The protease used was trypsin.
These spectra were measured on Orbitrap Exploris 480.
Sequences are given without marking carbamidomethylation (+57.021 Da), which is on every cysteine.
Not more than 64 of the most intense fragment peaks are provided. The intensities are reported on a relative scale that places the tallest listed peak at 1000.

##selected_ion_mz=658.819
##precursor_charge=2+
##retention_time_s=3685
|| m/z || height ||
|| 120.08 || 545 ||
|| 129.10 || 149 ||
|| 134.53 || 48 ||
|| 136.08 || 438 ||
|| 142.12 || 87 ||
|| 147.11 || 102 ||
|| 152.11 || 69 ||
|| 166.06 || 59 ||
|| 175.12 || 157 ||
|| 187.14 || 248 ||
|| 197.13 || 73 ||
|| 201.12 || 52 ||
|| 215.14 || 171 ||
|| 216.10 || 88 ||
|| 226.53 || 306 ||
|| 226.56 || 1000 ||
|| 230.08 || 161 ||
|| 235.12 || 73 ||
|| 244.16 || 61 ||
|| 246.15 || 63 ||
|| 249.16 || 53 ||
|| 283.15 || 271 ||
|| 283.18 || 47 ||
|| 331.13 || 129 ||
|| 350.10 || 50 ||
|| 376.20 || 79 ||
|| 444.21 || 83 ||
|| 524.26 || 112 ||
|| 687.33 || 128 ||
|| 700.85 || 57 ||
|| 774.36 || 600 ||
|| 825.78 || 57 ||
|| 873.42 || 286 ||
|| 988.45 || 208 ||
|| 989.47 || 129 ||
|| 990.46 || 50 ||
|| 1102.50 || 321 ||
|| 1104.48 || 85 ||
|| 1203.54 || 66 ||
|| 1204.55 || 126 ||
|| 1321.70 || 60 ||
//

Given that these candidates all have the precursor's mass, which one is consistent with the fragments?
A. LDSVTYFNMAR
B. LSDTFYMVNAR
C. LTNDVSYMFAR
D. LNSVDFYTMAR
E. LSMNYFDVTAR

C, peptide LTNDVSYMFAR.

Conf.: confident
Identified fragments:
m/z 175.12: y(1)
m/z 246.15: y(2)
m/z 524.26: y(4)
m/z 687.33: y(5)
m/z 774.36: y(6)
m/z 873.42: y(7)
m/z 988.45: y(8)
m/z 1102.50: y(9)
m/z 1203.54: y(10)
m/z 215.14: b(2)
m/z 444.21: b(4)
m/z 376.20: y(3)-NH3
m/z 197.13: b(2)-H2O
m/z 187.14: a(2)
m/z 216.10: int. TN
m/z 230.08: int. ND
m/z 331.13: int. TND
m/z 120.08: imm. F
m/z 136.08: imm. Y